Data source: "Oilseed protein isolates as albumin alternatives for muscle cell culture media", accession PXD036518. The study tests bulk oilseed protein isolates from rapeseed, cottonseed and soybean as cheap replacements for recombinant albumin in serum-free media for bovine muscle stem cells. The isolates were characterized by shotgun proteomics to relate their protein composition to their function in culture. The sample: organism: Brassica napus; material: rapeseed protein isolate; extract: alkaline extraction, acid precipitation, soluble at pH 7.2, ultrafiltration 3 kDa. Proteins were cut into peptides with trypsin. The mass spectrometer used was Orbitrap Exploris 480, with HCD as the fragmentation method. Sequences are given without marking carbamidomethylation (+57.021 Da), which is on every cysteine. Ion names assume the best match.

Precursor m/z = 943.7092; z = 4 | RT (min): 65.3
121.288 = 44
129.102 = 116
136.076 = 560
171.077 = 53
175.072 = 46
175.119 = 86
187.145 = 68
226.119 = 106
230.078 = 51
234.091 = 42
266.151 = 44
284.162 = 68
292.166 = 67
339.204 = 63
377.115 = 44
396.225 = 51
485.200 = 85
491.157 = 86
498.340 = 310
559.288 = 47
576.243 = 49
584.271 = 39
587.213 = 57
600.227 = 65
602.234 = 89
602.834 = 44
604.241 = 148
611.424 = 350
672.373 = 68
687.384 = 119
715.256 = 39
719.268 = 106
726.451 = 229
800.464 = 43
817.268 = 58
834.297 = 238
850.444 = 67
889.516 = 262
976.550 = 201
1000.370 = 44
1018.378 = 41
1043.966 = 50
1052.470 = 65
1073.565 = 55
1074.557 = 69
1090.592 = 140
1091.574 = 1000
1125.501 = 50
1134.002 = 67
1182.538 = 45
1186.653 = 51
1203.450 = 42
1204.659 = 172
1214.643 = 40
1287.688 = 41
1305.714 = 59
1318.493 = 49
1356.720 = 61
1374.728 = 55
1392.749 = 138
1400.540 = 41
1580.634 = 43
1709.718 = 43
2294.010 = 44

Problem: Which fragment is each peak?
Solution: 175.12: y1+; 498.34: y4+; 611.42: y5+; 726.45: y6+; 889.52: y7+; 976.55: y8+; 1091.57: y9+; 1204.66: y10+; 602.83: y10++; 1305.71: y11+; 1392.75: y12+; 377.12: b3+; 491.16: b4+; 604.24: b5+; 719.27: b6+; 834.30: b7+; 1018.38: b9+; 1318.49: b12+; 1580.63: b14+; 1052.47: b19++; 1134.00: b20++; 1073.57: y9-H2O+; 1074.56: y9-NH3+; 1186.65: y10-H2O+; 1287.69: y11-H2O+; 1374.73: y12-H2O+; 587.21: b5-NH3+; 817.27: b7-NH3+; 1000.37: b9-H2O+; 1400.54: b13-NH3+; 1043.97: b19-NH3++; 234.09: a2+; 576.24: a5+; 226.12: int PQ; 230.08: int DN; 292.17: int YK; 339.20: int PQL; 396.23: int PQLG; 485.20: int PSNAD; 559.29: int PQLGY; 584.27: int PSNADV; 672.37: int PQLGYI; 136.08: Y immonium

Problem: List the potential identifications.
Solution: CTDNLDDPSNADVYKPQLGYISTLN[+0.9840]SYDLPILR
Probability: 98%